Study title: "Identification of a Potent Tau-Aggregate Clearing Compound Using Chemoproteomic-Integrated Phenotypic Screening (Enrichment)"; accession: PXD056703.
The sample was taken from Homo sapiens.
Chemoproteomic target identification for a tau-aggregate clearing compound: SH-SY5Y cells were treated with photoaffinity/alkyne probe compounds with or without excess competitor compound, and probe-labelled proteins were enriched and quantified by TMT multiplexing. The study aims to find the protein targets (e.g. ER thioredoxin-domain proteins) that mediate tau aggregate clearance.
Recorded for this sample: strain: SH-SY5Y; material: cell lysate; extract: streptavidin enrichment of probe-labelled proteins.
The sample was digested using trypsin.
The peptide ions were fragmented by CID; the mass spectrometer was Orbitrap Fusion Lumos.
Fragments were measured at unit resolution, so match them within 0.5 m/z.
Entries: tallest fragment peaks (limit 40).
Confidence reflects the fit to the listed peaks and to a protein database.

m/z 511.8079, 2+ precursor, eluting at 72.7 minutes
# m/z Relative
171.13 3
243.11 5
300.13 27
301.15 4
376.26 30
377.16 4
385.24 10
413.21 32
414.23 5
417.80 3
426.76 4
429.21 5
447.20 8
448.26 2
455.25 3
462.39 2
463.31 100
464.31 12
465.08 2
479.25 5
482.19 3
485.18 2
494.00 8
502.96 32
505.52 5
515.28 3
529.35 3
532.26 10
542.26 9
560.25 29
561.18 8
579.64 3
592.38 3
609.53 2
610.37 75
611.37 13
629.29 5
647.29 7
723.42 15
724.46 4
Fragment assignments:
mz,ion
171.13,b2
300.13,b3
376.26,y1
377.16,y1 iso1
385.24,a4
413.21,b4
414.23,b4 iso1
426.76,y5^2+
455.25,y6^2+
463.31,y2
464.31,y2 iso1
502.96,precursor-18^2+
532.26,a5
542.26,b5-18
560.25,b5
561.18,b5 iso1
592.38,y3-18
610.37,y3
611.37,y3 iso1
629.29,b6-18
647.29,b6
723.42,y4
724.46,y4 iso1
Assignment: IGELFSK[TMT6plex]
Certainty: almost certain
Formula: C45[13C]4H80N9[15N]O13
Intensity explained: 87%
Bonds covered: 6 of 6
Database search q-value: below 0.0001
Protein: DNA-dependent protein kinase catalytic subunit (PRKDC, P78527)
Species: Homo sapiens
Order taken from the database: none